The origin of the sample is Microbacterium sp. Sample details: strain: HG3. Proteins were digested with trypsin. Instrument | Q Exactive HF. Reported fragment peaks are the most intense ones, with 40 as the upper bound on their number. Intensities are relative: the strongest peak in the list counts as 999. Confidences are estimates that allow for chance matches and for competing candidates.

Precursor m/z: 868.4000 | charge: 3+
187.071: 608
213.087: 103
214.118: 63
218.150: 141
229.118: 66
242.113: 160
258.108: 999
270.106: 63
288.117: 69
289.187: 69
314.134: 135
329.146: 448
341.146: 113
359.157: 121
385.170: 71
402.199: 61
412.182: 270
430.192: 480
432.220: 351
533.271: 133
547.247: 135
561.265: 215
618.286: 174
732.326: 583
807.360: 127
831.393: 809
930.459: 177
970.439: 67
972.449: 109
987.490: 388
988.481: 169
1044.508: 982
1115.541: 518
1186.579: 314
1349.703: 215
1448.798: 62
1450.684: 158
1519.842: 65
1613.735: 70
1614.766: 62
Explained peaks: b(2) at 187.071, int. VN at 214.118, int. PGS at 242.113, b(3) at 258.108, b(4) at 329.146, a(5) at 402.199, b(5)-H2O at 412.182, b(5) at 430.192, y(3) at 432.220, y(4) at 547.247, int. PGSYGV at 561.265, y(5) at 618.286, y(6) at 732.326, y(7) at 831.393, y(8) at 930.459, b(11)-H2O at 972.449, y(9) at 987.490, y(10) at 1044.508, y(11) at 1115.541, y(12) at 1186.579, y(14) at 1450.684
Sequence: DAAATPGSYGVYTYAAGGVVNADQER
Estimated probability: 90%
Alternative assignments: none close
Modified residues: none
Chemical formula: C112H167N31O41
Error: -5.9 ppm
Explained intensity: 81%
Cleavages seen: 15 of 25
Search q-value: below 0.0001
Precursor neutral mass: 2602.178 Da
Order not shown by the fragments: D1-A2, P6-Y12, T13-Y14, Q24-R26